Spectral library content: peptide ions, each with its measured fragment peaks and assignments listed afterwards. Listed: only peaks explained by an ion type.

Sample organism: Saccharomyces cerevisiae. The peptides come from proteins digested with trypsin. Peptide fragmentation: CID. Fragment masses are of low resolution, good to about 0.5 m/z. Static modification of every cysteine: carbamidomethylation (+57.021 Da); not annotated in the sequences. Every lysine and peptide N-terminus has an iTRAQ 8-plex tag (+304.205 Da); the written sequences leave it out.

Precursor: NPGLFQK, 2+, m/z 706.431
391.2 6 a1+
419.1 63 b1+
451.3 25 y1+
452.2 3 y1+ isotope
497.3 9 y6++
562.3 6 y2-NH3+
573.1 3 b3+
579.2 5 y2+
658.3 4 a4+
686.3 13 b4+
697.3 13 prec-H2O++
726.3 18 y3+
833.5 15 b5+
896.4 3 y5+
961.4 16 b6+
993.5 100 y6+
Confidence in the match: very strong, 99%

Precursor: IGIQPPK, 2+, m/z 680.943
390.2 8 a1+
418.2 35 b1+
419.1 2 b1+ isotope
451.2 26 y1+
452.1 5 y1+ isotope
475.2 8 b2+
548.3 12 y2+
588.4 40 b3+
627.4 3 y3-H2O+
645.3 100 y3+
671.9 18 prec-H2O++
688.4 5 a4+
716.5 95 b4+
755.4 11 y4-H2O+
756.3 25 y4-NH3+
757.2 3 y4-NH3+ isotope
773.5 8 y4+
910.4 2 b6+
943.6 29 y6+
944.5 5 y6+ isotope
Confidence in the match: very strong, 99%

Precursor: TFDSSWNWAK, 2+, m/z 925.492
406.2 8 b1+
451.3 47 y1+
452.4 7 y1+ isotope
522.2 36 y2+
553.2 7 b2+
668.3 100 b3+
708.2 25 y3+
755.2 8 b4+
822.3 16 y4+
824.3 9 b5-H2O+
842.2 6 b5+
916.4 10 prec-H2O++
1028.4 9 b6+
1095.6 7 y6+
1142.6 31 b7+
1182.6 69 y7+
1183.6 26 y7+ isotope
1297.8 13 y8+
1300.6 6 a8+
1328.6 29 b8+
1329.6 24 b8+ isotope
1399.6 21 b9+
1444.6 16 y9+
Confidence in the match: very strong, 99%